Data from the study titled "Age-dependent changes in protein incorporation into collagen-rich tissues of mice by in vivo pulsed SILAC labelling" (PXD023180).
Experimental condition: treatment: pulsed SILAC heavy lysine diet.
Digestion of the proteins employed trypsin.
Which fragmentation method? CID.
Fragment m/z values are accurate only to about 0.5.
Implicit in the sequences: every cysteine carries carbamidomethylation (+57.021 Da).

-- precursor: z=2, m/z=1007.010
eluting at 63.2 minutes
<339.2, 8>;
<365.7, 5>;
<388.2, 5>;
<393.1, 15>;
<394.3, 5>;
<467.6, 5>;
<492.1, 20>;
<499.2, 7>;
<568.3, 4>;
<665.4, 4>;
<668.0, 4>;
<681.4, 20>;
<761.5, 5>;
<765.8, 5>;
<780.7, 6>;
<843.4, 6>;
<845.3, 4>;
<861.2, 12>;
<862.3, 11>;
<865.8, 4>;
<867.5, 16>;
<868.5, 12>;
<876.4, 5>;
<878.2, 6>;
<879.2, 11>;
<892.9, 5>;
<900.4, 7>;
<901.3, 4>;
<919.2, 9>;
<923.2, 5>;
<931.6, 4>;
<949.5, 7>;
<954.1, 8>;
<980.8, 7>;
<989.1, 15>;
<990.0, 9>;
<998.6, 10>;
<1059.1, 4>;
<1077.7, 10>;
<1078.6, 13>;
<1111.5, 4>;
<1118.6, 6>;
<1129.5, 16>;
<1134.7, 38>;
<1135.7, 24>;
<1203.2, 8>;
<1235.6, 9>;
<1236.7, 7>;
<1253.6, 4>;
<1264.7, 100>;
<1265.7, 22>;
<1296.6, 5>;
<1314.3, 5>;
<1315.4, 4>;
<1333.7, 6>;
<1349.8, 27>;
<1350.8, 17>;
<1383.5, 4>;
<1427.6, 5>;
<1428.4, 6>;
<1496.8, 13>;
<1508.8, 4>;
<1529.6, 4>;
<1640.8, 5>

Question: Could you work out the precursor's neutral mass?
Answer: Computed: 2012.005 Da. Method: (m/z − 1.00728) × 2.

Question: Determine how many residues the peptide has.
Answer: It has 18 residues.

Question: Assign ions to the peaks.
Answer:
mz,ion
339.2,y3
388.2,b3
499.2,b4-H2O
568.3,y5
681.4,y6
861.2,b7-H2O
867.5,y8
878.2,y16²⁺
879.2,b7
919.2,b8-NH3
1077.7,y10
1129.5,b10-NH3
1134.7,y11
1135.7,y11 M+1
1235.6,y12
1236.7,y12 M+1
1349.8,y13
1350.8,y13 M+1
1427.6,b13-H2O
1496.8,y14
1529.6,b14-NH3

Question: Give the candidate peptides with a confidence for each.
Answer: EEEEFNTGPLSVLTQSVK[+6.0201] (prob. 99%)

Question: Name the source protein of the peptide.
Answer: Small nuclear ribonucleoprotein Sm D2 (Snrpd2, P62317), residues 20 to 37.

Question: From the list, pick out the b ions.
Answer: b3 and b7.